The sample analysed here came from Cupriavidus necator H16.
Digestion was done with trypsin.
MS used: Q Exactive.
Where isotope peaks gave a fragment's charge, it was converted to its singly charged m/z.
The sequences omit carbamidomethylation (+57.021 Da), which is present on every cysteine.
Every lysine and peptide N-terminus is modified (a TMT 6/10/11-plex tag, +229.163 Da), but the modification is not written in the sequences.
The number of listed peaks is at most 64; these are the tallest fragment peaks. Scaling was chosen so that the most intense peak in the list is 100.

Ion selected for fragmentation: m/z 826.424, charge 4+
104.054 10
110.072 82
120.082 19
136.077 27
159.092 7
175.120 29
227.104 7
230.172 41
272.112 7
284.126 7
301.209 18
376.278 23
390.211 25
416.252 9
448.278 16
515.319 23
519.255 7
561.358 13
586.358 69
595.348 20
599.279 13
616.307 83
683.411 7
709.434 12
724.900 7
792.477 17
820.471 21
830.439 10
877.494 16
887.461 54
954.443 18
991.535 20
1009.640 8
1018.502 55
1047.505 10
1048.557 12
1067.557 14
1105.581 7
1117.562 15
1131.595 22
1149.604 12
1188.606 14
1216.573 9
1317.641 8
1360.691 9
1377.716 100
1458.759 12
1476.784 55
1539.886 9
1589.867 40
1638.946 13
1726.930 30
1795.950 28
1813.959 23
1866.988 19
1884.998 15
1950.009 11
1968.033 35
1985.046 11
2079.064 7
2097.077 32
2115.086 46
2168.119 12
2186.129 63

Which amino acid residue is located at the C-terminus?
That is arginine (R).

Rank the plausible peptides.
WVAPHGNGTIDVIHSATEAVMGTIPEGSAR, very strong, 99%

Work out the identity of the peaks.
104.054 immonium M
110.072 immonium H
159.092 immonium W
175.120 y1
227.104 internal-PE
230.172 cleaved tag
284.126 internal-PEG
390.211 y4
416.252 b1
515.319 b2
519.255 y5
586.358 b3
599.279 y6-NH3
616.307 y6
683.411 b4
792.477 a5
820.471 b5
830.439 y8
877.494 b6
887.461 y9
991.535 b7
1018.502 y10
1048.557 b8
1117.562 y11
1131.595 b9-H2O
1149.604 b9
1188.606 y12
1317.641 y13
1360.691 b11-NH3
1377.716 b11
1476.784 b12
1589.867 b13
1726.930 b14
1795.950 b15-H2O
1813.959 b15
1866.988 b16-H2O
1884.998 b16
1968.033 b17-H2O
2097.077 b18-H2O
2115.086 b18
2168.119 b19-H2O
2186.129 b19

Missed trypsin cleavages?
Zero missed sites.

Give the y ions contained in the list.
y1, y4, y5, y6, y8, y9, y10, y11, y12 and y13.